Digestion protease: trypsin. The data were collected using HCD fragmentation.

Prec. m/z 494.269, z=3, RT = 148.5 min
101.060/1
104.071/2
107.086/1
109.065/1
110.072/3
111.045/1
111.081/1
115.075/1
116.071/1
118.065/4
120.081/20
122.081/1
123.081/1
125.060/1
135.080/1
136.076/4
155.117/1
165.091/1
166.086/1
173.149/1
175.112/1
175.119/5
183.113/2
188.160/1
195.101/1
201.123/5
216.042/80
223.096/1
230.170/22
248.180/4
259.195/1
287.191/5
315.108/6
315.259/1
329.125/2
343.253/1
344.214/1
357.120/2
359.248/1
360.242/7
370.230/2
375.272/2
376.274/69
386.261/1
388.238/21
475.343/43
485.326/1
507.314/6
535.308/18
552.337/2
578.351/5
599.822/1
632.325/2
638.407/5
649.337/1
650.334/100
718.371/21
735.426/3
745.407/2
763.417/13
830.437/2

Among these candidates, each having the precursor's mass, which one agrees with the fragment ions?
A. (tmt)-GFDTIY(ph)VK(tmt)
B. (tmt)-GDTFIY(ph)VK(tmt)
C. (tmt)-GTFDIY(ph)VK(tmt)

The peptide is (tmt)-GTFDIY(ph)VK(tmt) (C). How many b and y ions does each candidate match? 6 for A, 6 for B and 8 for C.

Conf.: 99%
Labelled peaks: immonium F (120.08) | immonium Y (136.08) | immonium Y(ph) (216.04) | intact tag (230.17) | a1 (259.20) | b1 (287.19) | internal-IY(ph)-CO (329.13) | internal-IY(ph) (357.12) | y1-NH3 (359.25) | a2 (360.24) | b2-H2O (370.23) | y1 (376.27) | b2 (388.24) | y2 (475.34) | a3 (507.31) | b3 (535.31) | b4-H2O (632.33) | b4 (650.33) | y3 (718.37) | a5 (735.43) | b5-H2O (745.41) | b5 (763.42)